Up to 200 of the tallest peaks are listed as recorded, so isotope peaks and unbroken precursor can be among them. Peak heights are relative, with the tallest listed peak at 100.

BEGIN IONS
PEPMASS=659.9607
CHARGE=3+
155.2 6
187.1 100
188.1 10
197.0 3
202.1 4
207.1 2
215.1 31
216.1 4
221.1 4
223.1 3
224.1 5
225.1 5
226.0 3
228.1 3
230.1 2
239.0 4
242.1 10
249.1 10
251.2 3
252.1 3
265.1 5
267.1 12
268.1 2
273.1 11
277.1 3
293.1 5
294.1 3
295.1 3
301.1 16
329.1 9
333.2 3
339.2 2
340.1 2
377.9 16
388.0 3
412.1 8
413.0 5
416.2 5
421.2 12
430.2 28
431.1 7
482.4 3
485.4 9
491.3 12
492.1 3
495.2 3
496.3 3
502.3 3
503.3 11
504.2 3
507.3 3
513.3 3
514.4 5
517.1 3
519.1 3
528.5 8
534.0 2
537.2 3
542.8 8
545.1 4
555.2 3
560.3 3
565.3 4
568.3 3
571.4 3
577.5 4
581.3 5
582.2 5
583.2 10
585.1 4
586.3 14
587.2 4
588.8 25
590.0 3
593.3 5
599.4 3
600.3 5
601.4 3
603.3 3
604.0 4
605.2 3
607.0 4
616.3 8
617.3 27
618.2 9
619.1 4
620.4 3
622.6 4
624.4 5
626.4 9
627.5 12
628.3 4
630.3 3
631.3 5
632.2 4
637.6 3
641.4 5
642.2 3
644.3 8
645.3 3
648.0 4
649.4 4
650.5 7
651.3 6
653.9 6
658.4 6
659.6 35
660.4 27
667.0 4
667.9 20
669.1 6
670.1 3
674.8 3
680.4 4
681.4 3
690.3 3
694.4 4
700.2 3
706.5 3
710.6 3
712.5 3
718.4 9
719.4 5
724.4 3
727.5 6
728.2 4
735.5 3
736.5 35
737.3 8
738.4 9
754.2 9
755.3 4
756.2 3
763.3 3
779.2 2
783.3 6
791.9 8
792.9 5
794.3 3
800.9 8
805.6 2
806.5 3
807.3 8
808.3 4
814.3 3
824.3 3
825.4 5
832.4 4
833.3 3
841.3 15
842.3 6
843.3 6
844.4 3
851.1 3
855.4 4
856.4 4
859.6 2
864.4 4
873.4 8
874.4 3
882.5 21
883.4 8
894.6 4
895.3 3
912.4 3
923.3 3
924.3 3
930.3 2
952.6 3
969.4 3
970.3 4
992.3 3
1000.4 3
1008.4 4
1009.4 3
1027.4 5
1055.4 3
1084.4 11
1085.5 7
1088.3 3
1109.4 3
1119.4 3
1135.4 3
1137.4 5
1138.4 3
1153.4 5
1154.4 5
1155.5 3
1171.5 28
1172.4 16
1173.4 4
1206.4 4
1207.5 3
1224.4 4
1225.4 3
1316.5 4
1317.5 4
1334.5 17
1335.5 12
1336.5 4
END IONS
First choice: TLYEHYSGGESHNSSSSK(+8.01) [99%]
Mods: a heavy SILAC label on K18
Intensity explained: 44%
Bonds covered: 14 of 17
Precursor neutral mass: 1976.860 Da
Order not shown by the fragments: T1-L2, Y3-E4, S17-K18
Fragment assignments: 187.1 a(2)+ | 215.1 b(2)+ | 242.1 y(2)+ | 329.1 y(3)+ | 377.9 y(7)++ | 416.2 y(4)+ | 421.2 y(8)++ | 491.3 y(14)+++ | 503.3 y(5)+ | 504.2 y(5)+ isotope | 507.3 b(4)+ | 542.8 y(11)++ | 586.3 y(12)++ | 588.8 y(16)+++ | 616.3 a(5)+ | 617.3 y(6)+ | 618.2 y(6)+ isotope | 644.3 b(5)+ | 645.3 b(5)+ isotope | 667.9 y(13)++ | 736.5 y(14)++ | 738.4 b(13)++ | 754.2 y(7)+ | 755.3 y(7)+ isotope | 791.9 y(15)-H2O++ | 807.3 b(6)+ | 808.3 b(6)+ isotope | 841.3 y(8)+ | 842.3 y(8)+ isotope | 873.4 y(16)-H2O++ | 882.5 y(16)++ | 1008.4 b(9)+ | 1027.4 y(10)+ | 1084.4 y(11)+ | 1085.5 y(11)+ isotope | 1137.4 b(10)+ | 1138.4 b(10)+ isotope | 1171.5 y(12)+ | 1172.4 y(12)+ isotope | 1224.4 b(11)+ | 1225.4 b(11)+ isotope | 1334.5 y(13)+ | 1335.5 y(13)+ isotope

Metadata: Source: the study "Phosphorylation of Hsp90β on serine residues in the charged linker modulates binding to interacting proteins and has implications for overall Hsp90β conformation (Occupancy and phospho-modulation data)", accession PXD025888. The origin of the sample is Homo sapiens. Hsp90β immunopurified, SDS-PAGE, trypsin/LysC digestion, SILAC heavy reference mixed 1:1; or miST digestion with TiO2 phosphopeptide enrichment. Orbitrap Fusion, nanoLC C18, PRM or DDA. The measurements were made on Orbitrap Fusion. Low-resolution MS/MS; allow 0.5 m/z on fragment masses.